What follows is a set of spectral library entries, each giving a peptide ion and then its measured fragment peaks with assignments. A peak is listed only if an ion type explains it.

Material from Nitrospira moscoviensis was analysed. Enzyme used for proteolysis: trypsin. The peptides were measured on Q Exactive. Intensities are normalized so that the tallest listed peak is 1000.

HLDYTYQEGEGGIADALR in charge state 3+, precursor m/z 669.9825
159.076 / 157 [int EG-CO]
169.060 / 161 [int EG-H2O]
175.118 / 598 [y1]
187.071 / 341 [int EG]
223.154 / 150 [a2]
251.149 / 268 [b2]
258.108 / 349 [int QE]
348.165 / 138 [b3-H2O]
359.237 / 787 [y3]
474.265 / 147 [y4]
529.236 / 237 [b4]
545.301 / 997 [y5]
612.274 / 668 [b5-H2O]
630.288 / 572 [b5]
715.411 / 376 [y7]
772.426 / 1000 [y8]
775.347 / 171 [b6-H2O]
793.349 / 269 [b6]
901.464 / 298 [y9]
958.492 / 409 [y10]
Est. probability: 0.99

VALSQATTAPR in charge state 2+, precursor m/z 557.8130
86.097 / 1000 [imm. L/I]
101.071 / 204 [imm. Q]
143.117 / 231 [a2]
158.091 / 97 [y1-NH3]
169.097 / 94 [int AP]
171.112 / 549 [b2]
173.129 / 118 [int LS-CO]
175.118 / 488 [y1]
201.123 / 125 [int LS]
216.097 / 85 [int SQ]
255.143 / 177 [y2-NH3]
272.170 / 140 [y2]
284.196 / 167 [b3]
363.695 / 100 [y7-H2O++]
545.301 / 221 [y5]
598.332 / 92 [y6-H2O]
616.341 / 396 [y6]
744.391 / 266 [y7]
831.430 / 571 [y8]
944.513 / 170 [y9]
Est. probability: 0.99

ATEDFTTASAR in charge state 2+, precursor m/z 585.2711
84.044 / 68 [imm. E-H2O]
102.055 / 285 [imm. E]
112.087 / 109 [imm. R-NH3]
120.081 / 245 [imm. F]
145.096 / 430 [a2]
155.081 / 312 [b2-H2O]
173.091 / 321 [b2]
175.118 / 1000 [y1]
229.128 / 96 [y2-NH3]
246.156 / 82 [y2]
284.122 / 130 [b3-H2O]
333.186 / 92 [y3]
404.229 / 125 [y4]
505.273 / 382 [y5]
606.315 / 437 [y6]
753.385 / 305 [y7]
868.410 / 349 [y8]
997.446 / 223 [y9]
Est. probability: 0.99

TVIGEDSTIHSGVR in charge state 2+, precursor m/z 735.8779
110.071 / 267 [imm. H]
171.112 / 52 [int IG]
173.128 / 1000 [a2]
175.118 / 133 [y1]
201.122 / 747 [b2]
302.097 / 66 [int GED]
418.238 / 188 [y4]
555.294 / 343 [y5]
570.269 / 81 [y11-H2O++]
579.277 / 156 [y11++]
626.809 / 87 [y12-H2O++]
635.815 / 103 [y12++]
668.373 / 154 [y6]
769.428 / 78 [y7]
856.457 / 273 [y8]
1100.514 / 104 [y10]
1157.547 / 518 [y11]
1270.628 / 266 [y12]
Est. probability: 0.99

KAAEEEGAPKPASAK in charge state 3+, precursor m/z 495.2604
129.102 / 1000 [y1-H2O]
130.086 / 179 [y1-NH3]
147.112 / 225 [y1]
183.112 / 37 [b2-NH3]
200.138 / 34 [b2]
218.149 / 42 [y2]
254.148 / 24 [b3-NH3]
256.128 / 45 [b5-H2O++]
258.107 / 35 [int EGA]
272.122 / 36 [int AAE]
305.180 / 52 [y3]
327.164 / 50 [int PASA]
330.127 / 35 [int AEE]
349.712 / 79 [y7++]
376.217 / 29 [y4]
387.149 / 24 [int EEGA]
413.741 / 35 [y9++]
455.261 / 43 [y5-H2O]
473.269 / 378 [y5]
481.271 / 22 [int PKPAS]
489.585 / 29 [parent-NH3+++]
529.260 / 42 [b5]
533.780 / 22 [y11-H2O++]
542.785 / 27 [y11++]
552.311 / 49 [int PKPASA]
601.361 / 38 [y6]
607.304 / 21 [y12++]
607.804 / 22 [y12++ isotope]
642.822 / 45 [y13++]
678.340 / 45 [y14++]
698.415 / 225 [y7]
715.319 / 59 [b7]
758.368 / 22 [a8]
786.356 / 75 [b8]
826.472 / 84 [y9]
955.513 / 35 [y10]
1084.559 / 23 [y11]
Est. probability: 0.99